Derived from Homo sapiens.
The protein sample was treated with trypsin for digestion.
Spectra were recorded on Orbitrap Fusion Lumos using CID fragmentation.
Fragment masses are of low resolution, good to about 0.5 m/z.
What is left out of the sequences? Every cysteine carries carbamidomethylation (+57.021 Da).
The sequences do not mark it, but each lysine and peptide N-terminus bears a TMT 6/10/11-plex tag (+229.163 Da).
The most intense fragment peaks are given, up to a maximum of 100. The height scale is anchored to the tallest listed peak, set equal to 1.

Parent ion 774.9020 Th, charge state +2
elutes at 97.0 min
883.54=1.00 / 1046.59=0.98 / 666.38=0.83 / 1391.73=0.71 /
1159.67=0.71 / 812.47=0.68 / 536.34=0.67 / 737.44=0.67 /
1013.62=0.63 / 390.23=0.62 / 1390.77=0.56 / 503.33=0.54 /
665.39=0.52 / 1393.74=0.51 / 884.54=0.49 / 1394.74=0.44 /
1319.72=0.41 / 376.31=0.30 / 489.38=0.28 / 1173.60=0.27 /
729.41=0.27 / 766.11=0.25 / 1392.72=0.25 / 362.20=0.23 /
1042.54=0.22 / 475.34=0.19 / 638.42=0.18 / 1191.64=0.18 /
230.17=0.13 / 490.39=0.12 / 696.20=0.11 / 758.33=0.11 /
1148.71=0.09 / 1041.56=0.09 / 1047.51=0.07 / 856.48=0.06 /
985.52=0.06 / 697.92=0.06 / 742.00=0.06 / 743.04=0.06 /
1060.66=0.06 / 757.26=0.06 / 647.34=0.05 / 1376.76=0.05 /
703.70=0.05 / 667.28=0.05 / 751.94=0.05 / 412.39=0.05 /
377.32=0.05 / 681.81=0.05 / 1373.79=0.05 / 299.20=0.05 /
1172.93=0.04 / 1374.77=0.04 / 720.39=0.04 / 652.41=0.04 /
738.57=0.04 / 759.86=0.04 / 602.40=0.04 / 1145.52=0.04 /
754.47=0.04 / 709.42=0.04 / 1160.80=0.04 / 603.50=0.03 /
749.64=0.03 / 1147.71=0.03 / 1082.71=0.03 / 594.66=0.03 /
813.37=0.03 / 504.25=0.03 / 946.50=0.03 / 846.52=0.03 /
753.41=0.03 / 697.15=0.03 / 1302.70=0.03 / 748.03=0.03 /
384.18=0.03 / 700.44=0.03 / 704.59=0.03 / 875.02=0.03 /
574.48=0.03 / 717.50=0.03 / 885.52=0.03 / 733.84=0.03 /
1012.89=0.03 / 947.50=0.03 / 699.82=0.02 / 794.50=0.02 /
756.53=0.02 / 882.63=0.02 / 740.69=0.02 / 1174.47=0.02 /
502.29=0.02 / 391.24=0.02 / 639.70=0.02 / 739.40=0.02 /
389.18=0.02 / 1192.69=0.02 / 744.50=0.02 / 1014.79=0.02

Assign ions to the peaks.
376.31 -> y1, 536.34 -> y2, 665.39 -> y3, 812.47 -> y4, 883.54 -> y5, 1046.59 -> y6, 1159.67 -> y7, 390.23 -> b1, 503.33 -> b2, 666.38 -> b3, 737.44 -> b4, 1013.62 -> b6, 1173.60 -> b7, 794.50 -> y4-H2O, 362.20 -> a1, 475.34 -> a2, 638.42 -> a3, 709.42 -> a4, 856.48 -> a5, 985.52 -> a6, 766.11 -> precursor-H2O²⁺, 377.32 -> y1 M+1, 391.24 -> b1 M+1, 504.25 -> b2 M+1, 667.28 -> b3 M+1, 738.57 -> b4 M+1, 813.37 -> y4 M+1, 1014.79 -> b6 M+1, 1047.51 -> y6 M+1, 1160.80 -> y7 M+1, 1174.47 -> b7 M+1

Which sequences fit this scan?
CLYAFECK (confidence 0.99)

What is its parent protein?
AT-rich interactive domain-containing protein 1A (ARID1A, O14497), residues 1099 to 1106.

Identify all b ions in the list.
b1, b2, b3, b4, b6 and b7.

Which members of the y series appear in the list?
y1, y2, y3, y4, y5, y6 and y7.